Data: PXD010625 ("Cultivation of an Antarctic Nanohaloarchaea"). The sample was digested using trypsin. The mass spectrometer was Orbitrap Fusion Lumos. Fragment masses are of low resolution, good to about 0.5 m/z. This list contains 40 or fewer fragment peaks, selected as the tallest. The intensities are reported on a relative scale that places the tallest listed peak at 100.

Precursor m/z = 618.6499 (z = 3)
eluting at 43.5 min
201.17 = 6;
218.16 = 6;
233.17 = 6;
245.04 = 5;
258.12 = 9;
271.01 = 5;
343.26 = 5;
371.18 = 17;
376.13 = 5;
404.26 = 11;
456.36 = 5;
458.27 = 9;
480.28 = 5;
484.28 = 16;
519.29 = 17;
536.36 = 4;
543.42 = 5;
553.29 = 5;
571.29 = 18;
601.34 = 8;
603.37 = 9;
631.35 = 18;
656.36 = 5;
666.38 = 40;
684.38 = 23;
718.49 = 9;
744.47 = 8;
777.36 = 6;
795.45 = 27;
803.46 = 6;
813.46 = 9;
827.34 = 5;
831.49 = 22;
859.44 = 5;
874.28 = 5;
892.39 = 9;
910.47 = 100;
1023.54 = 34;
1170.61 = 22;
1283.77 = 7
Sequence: LSPC(cam)ILFIDEFDSVAK (secure, 99%)
Mods: carbamidomethylation on C4
Formula: C85H132N18O26S
Matched intensity: 72%
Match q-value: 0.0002
Neutral mass: 1852.928 Da
Peak identities: 218.16: y2; 404.26: y4; 458.27: b4; 519.29: y5; 543.42: a5; 553.29: b5-H2O; 571.29: b5; 656.36: a6; 666.38: y6; 684.38: b6; 777.36: y7-H2O; 795.45: y7; 803.46: a7; 813.46: b7-H2O; 827.34: y14²⁺; 831.49: b7; 892.39: y8-H2O; 910.47: y8; 1023.54: y9; 1170.61: y10; 1283.77: y11